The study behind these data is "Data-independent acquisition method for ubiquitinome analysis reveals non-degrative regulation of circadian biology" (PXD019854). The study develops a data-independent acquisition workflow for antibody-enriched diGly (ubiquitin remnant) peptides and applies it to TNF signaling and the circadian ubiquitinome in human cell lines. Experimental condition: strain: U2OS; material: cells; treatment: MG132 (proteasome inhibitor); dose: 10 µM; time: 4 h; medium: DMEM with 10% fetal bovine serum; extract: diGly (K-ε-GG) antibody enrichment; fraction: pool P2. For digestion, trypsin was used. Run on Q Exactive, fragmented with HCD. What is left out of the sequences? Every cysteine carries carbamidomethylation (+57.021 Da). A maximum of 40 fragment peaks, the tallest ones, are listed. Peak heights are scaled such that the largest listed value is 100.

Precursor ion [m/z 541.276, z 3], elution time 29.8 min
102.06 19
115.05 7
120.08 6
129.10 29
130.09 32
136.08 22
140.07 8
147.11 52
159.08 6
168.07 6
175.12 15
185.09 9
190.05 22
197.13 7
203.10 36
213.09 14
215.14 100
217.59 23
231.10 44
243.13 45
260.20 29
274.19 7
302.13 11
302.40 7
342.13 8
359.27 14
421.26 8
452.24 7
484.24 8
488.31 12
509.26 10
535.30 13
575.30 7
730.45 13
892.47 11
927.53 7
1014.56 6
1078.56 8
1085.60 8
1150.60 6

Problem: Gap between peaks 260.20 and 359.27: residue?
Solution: That is a gap of 99.07, so it matches valine (V) (residue mass 99.07).

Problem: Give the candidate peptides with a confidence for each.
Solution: {"LETEASNM[+15.9949]K[+114.0429]EVLK": "very high"}

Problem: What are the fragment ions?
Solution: 102.06 is imm. E | 129.10 is y1-H2O | 130.09 is y1-NH3 | 147.11 is y1 | 159.08 is int AS | 203.10 is int ET-CO | 213.09 is int ET-H2O | 215.14 is a2 | 231.10 is int ET | 243.13 is b2 | 260.20 is y2 | 302.13 is int TEA | 359.27 is y3 | 488.31 is y4 | 575.30 is y9++ | 730.45 is y5 | 927.53 is y7-CH4SO | 1014.56 is y8-CH4SO | 1078.56 is y8 | 1085.60 is y9-CH4SO

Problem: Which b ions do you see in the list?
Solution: b2.

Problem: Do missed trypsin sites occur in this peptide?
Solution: None were missed.